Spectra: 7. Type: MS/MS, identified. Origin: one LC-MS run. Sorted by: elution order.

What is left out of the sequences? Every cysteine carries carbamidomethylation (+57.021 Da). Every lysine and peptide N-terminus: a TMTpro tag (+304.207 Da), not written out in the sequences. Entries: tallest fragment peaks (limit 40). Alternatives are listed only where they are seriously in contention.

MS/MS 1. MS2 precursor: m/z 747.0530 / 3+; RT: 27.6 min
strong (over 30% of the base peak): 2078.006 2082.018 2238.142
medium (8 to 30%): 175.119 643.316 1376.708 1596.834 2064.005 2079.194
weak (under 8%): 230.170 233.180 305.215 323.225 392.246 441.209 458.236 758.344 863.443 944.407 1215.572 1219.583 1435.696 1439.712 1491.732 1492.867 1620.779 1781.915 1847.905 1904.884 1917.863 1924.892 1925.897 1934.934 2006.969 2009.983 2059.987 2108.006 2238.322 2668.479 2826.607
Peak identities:
m/z 175.12: y1
m/z 458.24: y4
m/z 643.32: y6
m/z 758.34: y7
m/z 944.41: y9
m/z 1376.71: y10
m/z 1491.73: y11
m/z 1620.78: y12
m/z 1847.91: y14
m/z 392.25: b1
m/z 863.44: b5
m/z 1596.83: b9
m/z 1781.92: b11
m/z 441.21: y4-NH3
m/z 305.22: whole tag
Shortlist:
* SVQEDKGEDGQPADR, 99%

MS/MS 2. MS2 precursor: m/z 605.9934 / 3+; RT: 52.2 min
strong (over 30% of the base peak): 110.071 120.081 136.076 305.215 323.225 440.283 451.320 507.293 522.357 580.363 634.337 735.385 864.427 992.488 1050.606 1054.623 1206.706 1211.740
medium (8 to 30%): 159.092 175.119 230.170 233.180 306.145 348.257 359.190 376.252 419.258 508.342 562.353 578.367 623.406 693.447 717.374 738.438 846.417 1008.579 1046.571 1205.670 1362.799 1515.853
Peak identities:
m/z 451.32: y1
m/z 580.36: y2
m/z 693.45: y3
m/z 376.25: b1
m/z 634.34: b3
m/z 735.39: b4
m/z 864.43: b5
m/z 992.49: b6
m/z 562.35: y2-H2O
m/z 717.37: b4-H2O
m/z 846.42: b5-H2O
m/z 348.26: a1
m/z 305.22: whole tag
Shortlist:
* AEETEQMIEK, 99%

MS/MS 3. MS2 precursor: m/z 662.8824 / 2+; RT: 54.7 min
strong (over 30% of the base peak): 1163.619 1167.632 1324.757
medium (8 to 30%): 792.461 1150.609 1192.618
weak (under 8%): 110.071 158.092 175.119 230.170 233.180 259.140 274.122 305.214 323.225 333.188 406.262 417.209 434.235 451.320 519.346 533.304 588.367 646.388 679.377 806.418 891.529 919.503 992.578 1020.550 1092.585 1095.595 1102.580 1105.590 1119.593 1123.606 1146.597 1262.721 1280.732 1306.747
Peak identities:
m/z 175.12: y1
m/z 333.19: y3
m/z 434.24: y4
m/z 533.30: y5
m/z 646.39: y6
m/z 806.42: y7
m/z 919.50: y8
m/z 406.26: b1
m/z 519.35: b2
m/z 679.38: b3
m/z 792.46: b4
m/z 891.53: b5
m/z 992.58: b6
m/z 158.09: y1-NH3
m/z 259.14: y2-NH3
m/z 417.21: y4-NH3
m/z 1324.76: parent
m/z 305.21: whole tag
Shortlist:
* TICLVTGTR, 90%

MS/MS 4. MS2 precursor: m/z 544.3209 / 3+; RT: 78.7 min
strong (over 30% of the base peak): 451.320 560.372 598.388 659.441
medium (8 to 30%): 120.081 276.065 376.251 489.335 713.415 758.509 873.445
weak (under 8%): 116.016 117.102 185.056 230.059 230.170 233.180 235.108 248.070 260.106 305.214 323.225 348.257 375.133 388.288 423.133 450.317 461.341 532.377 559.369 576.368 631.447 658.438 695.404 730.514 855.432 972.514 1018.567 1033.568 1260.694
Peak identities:
m/z 451.32: y1
m/z 598.39: y2
m/z 713.42: y3
m/z 873.45: y4
m/z 972.51: y5
m/z 376.25: b1
m/z 489.34: b2
m/z 560.37: b3
m/z 659.44: b4
m/z 758.51: b5
m/z 1033.57: b7
m/z 695.40: y3-H2O
m/z 855.43: y4-H2O
m/z 348.26: a1
m/z 461.34: a2
m/z 532.38: a3
m/z 631.45: a4
m/z 730.51: a5
m/z 248.07: int CD-CO
m/z 260.11: int VC
m/z 276.07: int CD
m/z 375.13: int VCD
m/z 423.13: int CDF
m/z 120.08: imm. F
m/z 305.21: whole tag
Shortlist:
* ALAVVCDFK, 99%

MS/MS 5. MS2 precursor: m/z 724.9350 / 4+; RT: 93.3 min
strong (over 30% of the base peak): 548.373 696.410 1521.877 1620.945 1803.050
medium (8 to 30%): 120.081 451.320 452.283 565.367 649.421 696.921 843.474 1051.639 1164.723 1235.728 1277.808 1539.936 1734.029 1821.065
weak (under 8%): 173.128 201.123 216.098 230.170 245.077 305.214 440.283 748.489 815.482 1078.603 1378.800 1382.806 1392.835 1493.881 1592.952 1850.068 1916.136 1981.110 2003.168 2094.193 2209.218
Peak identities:
m/z 451.32: y1
m/z 548.37: y2
m/z 649.42: y3
m/z 748.49: y4
m/z 1051.64: b4
m/z 1164.72: b5
m/z 1277.81: b6
m/z 1392.84: b7
m/z 696.92: b7++
m/z 1521.88: b8
m/z 1620.95: b9
m/z 1734.03: b10
m/z 1821.07: b11
m/z 1803.05: b11-H2O
m/z 1916.14: b12-H2O
m/z 2003.17: b13-H2O
m/z 1493.88: a8
m/z 1592.95: a9
m/z 173.13: int IS-CO
m/z 201.12: int IS
m/z 216.10: int SQ
m/z 245.08: int DE
m/z 305.21: whole tag
Shortlist:
* AKNEILDEVISLSQVTPK, 99%

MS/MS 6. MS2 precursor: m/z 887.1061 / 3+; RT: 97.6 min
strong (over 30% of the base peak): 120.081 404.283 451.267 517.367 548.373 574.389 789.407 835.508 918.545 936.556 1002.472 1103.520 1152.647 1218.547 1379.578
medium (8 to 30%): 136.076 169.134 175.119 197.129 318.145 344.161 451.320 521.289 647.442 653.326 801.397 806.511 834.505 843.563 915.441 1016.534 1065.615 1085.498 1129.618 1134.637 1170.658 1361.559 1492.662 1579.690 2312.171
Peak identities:
m/z 175.12: y1
m/z 451.27: y3
m/z 653.33: y5
m/z 404.28: b1
m/z 517.37: b2
m/z 574.39: b3
m/z 834.51: b5
m/z 1085.50: y9-NH3
m/z 806.51: a5
m/z 318.15: int GPY
m/z 120.08: imm. F
m/z 136.08: imm. Y
Shortlist:
* VLGPYTFSICDTSNFSDYIR, 90%

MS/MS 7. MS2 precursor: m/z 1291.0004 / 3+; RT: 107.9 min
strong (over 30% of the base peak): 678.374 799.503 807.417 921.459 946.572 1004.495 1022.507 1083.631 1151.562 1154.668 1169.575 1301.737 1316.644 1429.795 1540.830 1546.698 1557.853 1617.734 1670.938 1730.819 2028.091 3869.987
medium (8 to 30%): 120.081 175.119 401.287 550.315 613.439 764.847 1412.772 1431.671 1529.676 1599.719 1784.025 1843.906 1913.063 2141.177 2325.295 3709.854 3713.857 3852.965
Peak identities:
m/z 175.12: y1
m/z 401.29: y3
m/z 613.44: y5
m/z 799.50: y7
m/z 946.57: y8
m/z 1083.63: y9
m/z 1154.67: y10
m/z 1301.74: y11
m/z 1429.80: y12
m/z 1557.85: y13
m/z 1670.94: y14
m/z 1784.03: y15
m/z 1913.06: y16
m/z 2028.09: y17
m/z 2141.18: y18
m/z 2325.30: y20
m/z 550.32: b3
m/z 678.37: b4
m/z 807.42: b5
m/z 921.46: b6
m/z 1022.51: b7
m/z 1169.58: b8
m/z 1316.64: b9
m/z 1431.67: b10
m/z 1546.70: b11
m/z 1617.73: b12
m/z 1730.82: b13
m/z 1843.91: b14
m/z 1412.77: y12-NH3
m/z 1540.83: y13-NH3
m/z 1004.50: b7-H2O
m/z 1151.56: b8-H2O
m/z 1529.68: b11-NH3
m/z 1599.72: b12-H2O
m/z 120.08: imm. F
Shortlist:
* SSAQENTFFDDALIDELLQQFAHFGEVILIR, 99%

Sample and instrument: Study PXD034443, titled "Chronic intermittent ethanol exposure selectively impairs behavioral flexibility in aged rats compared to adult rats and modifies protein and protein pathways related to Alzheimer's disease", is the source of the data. The sample was prepared from Rattus norvegicus. The sample: material: hippocampus; time: aged (70 weeks old at start); tmt mix: ethanol gavage and water gavage rats; fraction: 12. Proteins were subjected to digestion with trypsin. Source instrument: Q Exactive HF.